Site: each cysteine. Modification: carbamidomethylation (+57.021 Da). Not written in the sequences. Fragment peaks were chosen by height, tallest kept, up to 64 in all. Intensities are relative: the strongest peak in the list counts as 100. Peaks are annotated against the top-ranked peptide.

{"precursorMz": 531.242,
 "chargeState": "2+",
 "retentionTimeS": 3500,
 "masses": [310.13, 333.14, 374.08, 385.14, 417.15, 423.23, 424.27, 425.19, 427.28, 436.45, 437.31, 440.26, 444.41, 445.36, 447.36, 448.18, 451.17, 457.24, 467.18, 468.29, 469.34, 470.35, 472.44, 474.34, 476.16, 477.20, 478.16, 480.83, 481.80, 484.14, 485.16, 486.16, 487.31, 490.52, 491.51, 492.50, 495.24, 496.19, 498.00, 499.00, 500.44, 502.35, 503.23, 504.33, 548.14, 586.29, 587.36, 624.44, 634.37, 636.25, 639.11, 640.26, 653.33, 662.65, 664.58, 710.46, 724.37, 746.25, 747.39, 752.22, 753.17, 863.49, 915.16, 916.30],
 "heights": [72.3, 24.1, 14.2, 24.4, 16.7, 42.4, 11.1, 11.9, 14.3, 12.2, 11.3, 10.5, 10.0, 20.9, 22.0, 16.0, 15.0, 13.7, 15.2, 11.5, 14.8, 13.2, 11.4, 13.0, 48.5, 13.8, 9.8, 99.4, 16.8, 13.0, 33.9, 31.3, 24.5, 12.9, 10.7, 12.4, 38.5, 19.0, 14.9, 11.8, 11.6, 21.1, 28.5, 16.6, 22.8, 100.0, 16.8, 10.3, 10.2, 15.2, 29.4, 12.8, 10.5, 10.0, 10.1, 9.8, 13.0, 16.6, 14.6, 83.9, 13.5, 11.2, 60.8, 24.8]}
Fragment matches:
y2 310.13
y3 423.23
y4 586.29
y5 746.25
y6 2+ 447.36
b4 476.16
b5 639.11
b6 752.22
y3 isotope 424.27
b4 isotope 477.20
y4 isotope 587.36
b5 isotope 640.26
b6 isotope 753.17
Putative IDs:
1. (pyro)-QGFCYIYK	very strong
PTMs: cyclisation to pyroglutamate on the N-terminus; Formula: C51H68N10O13S; Calculated mass: 1060.4688 Da; Explained intensity: 34%; Source protein: Uncharacterized protein (TCDM_02643, V5BQQ6); Location: 361-368; Observed mass: 1060.469 Da; Order taken from the database: Q1-G2, Y7-K8

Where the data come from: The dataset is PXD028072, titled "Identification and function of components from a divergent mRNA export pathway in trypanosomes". Taxon: Trypanosoma cruzi Dm28c. Recorded for this sample: strain: Dm28c; genotype: wild type. Proteolytic enzyme: trypsin. The experiment used LTQ Orbitrap XL ETD as its mass spectrometer. MS2 resolution: low (0.5 m/z tolerance).